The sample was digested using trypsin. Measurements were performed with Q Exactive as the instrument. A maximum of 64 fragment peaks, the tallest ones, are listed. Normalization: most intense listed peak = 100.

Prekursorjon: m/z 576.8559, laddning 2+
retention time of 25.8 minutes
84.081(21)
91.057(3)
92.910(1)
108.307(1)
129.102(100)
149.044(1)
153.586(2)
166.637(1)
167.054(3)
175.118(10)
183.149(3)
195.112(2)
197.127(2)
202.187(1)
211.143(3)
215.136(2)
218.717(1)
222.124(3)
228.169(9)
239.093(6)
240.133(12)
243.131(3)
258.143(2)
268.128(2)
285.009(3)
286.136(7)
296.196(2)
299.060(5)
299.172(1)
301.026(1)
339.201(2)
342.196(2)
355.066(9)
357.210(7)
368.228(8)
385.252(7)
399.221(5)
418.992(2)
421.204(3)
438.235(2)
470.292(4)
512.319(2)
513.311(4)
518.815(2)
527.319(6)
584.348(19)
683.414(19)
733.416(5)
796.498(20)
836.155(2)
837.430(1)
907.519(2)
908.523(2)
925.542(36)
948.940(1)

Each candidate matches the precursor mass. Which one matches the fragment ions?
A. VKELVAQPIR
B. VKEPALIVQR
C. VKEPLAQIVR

A = VKELVAQPIR. Matched b and y ions: 11 for A, 6 for B and 6 for C.

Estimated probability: 99%
Fragment ions: imm(K-NH3) at 84.081; y1 at 175.118; b2-NH3 at 211.143; internal EL-CO at 215.136; b2 at 228.169; internal KE-H2O at 240.133; internal EL at 243.131; internal KE at 258.143; b3-H2O at 339.201; b3 at 357.210; y3-NH3 at 368.228; y3 at 385.252; b4 at 470.292; y4 at 513.311; y9^2 at 527.319; y5 at 584.348; y6 at 683.414; y7 at 796.498; y8-NH3 at 908.523; y8 at 925.542